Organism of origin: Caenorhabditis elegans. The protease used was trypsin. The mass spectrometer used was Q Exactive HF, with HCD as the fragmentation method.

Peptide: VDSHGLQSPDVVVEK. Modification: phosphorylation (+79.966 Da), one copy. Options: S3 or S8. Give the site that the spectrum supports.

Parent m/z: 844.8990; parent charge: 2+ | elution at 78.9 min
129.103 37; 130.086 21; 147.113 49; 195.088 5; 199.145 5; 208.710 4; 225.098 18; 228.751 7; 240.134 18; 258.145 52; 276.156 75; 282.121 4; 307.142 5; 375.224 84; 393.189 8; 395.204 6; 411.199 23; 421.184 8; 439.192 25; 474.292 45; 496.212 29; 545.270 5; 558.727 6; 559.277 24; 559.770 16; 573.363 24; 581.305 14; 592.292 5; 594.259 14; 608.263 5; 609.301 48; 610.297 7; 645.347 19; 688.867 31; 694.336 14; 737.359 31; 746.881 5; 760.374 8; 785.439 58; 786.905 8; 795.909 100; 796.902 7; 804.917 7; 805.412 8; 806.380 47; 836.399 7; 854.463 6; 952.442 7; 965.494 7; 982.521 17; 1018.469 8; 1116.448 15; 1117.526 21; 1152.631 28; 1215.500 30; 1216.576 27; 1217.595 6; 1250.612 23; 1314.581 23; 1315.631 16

The ions b5 at 496.212, b6 at 609.301 and b7 at 737.359 fit S8 and not S3. Assigned site S8: VDSHGLQS(+79.97)PDVVVEK.

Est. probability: 0.99
Labelled peaks:
| m/z | ion |
|---|---|
| 795.909 | parent-98(2+) |
| 375.224 | y3 |
| 276.156 | y2 |
| 785.439 | y7 |
| 258.145 | y2-18 |
| 147.113 | y1 |
| 609.301 | b6 |
| 806.380 | b8-98 |
| 474.292 | y4 |
| 129.103 | y1-18 |
| 688.867 | y13-98(2+) |
| 737.359 | b7 |
| 1215.500 | b11 |
| 496.212 | b5 |
| 1152.631 | y11-98 |
| 1216.576 | b12-98 |
| 439.192 | b4 |
| 559.277 | b11-98(2+) |
| 573.363 | y5 |
| 1314.581 | b12 |
| 1250.612 | y11 |
| 411.199 | a4 |
| 1117.526 | b11-98 |
| 130.086 | y1-17 |
| 645.347 | y12-98(2+) |
| 225.098 | internal SH |
| 982.521 | y9-98 |
| 1116.448 | b10 |
| 581.305 | a6 |
| 694.336 | y12(2+) |
| 1018.469 | b10-98 |
| 421.184 | b4-18 |
| 836.399 | parent-17(2+) |
| 952.442 | y8 |
| 854.463 | y8-98 |
| 395.204 | internal SHGL |
| 558.727 | b10(2+) |
| 199.145 | internal VV |
| 608.263 | b11(2+) |
| 195.088 | internal HG |
| 282.121 | internal SHG |